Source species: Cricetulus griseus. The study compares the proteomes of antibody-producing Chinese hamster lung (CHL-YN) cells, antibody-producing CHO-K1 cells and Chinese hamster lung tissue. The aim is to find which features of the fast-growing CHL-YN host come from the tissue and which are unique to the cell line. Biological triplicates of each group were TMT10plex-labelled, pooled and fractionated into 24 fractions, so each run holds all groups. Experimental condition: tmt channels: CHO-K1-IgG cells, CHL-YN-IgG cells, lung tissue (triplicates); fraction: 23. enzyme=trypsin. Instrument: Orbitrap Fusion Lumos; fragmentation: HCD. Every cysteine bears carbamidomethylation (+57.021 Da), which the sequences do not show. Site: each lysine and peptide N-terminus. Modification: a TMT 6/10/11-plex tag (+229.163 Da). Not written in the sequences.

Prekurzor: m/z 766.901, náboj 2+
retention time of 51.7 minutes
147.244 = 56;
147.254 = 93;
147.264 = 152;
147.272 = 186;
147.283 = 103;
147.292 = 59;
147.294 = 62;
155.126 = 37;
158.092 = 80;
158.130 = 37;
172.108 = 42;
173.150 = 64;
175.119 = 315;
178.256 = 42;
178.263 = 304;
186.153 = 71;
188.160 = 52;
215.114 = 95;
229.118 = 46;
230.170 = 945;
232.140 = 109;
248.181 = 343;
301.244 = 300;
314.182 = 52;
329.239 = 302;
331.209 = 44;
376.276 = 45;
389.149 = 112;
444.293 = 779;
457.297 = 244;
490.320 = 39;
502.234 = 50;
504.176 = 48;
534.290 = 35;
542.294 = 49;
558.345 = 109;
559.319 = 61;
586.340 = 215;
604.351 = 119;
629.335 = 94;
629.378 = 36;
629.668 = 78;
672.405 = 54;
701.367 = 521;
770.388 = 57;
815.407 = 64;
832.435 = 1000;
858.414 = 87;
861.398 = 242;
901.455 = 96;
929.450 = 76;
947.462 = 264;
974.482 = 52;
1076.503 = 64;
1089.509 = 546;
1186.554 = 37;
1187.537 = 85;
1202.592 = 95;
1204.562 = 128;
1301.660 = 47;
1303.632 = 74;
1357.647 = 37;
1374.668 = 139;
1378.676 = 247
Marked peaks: 175.12 is y1, 232.14 is y2, 331.21 is y3, 444.29 is y4, 559.32 is y5, 672.41 is y6, 832.44 is y7, 947.46 is y8, 1076.50 is y9, 1204.56 is y10, 329.24 is b1, 457.30 is b2, 586.34 is b3, 701.37 is b4, 861.40 is b5, 974.48 is b6, 1089.51 is b7, 1202.59 is b8, 1301.66 is b9, 158.09 is y1-NH3, 215.11 is y2-NH3, 314.18 is y3-NH3, 542.29 is y5-NH3, 815.41 is y7-NH3, 929.45 is y8-H2O, 1186.55 is y10-H2O, 1187.54 is y10-NH3, 301.24 is a1, 558.35 is a3, 229.12 is internal ID, 389.15 is internal N(+0.98)CI, 502.23 is internal CIDL, 504.18 is internal N(+0.98)CID, 230.17 is intact tag
Candidate: VQEN(+0.98)CIDLVGR
Certainty: 0.99
Modifications: deamidation on N4 | Elemental formula: C61[13C]4H110N17[15N]O22S | Share of listed intensity explained: 71% | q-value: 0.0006